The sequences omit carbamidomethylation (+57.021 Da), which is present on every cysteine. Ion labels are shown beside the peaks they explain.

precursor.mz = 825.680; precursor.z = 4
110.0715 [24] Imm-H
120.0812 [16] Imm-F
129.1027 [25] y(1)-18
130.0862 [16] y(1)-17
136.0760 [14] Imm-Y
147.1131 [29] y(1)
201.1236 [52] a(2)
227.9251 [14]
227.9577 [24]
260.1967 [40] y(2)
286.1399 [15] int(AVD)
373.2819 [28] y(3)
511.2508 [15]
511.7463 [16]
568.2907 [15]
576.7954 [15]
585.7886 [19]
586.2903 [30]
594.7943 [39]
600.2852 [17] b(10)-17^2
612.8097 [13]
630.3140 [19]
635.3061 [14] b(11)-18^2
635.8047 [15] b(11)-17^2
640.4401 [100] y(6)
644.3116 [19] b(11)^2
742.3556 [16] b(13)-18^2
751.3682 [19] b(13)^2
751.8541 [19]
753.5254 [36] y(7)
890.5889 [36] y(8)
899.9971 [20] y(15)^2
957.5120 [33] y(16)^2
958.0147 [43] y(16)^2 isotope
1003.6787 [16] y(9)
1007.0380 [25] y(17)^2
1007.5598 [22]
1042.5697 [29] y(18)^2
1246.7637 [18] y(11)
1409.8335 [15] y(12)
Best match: EVQHKYNM[+15.9949]GLAVDFNQYNELHLPAVILK (strong)
Modifications: oxidation on M8
Chemical formula: C150H231N39O43S
Monoisotopic mass: 3298.6809 Da
Matched intensity: 74%
Cleavages seen: 13 of 27
Stretches of unproven order: E1-L10, F14-Q16, N18-E19, P23-V25

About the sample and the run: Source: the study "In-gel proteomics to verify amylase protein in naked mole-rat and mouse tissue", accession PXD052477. The study covers Mus musculus and Heterocephalus glaber. Conditions of this sample: extract: in-gel tryptic digest. Enzyme used for proteolysis: trypsin. Fragmentation was carried out by HCD, with Orbitrap Exploris 480 as the instrument.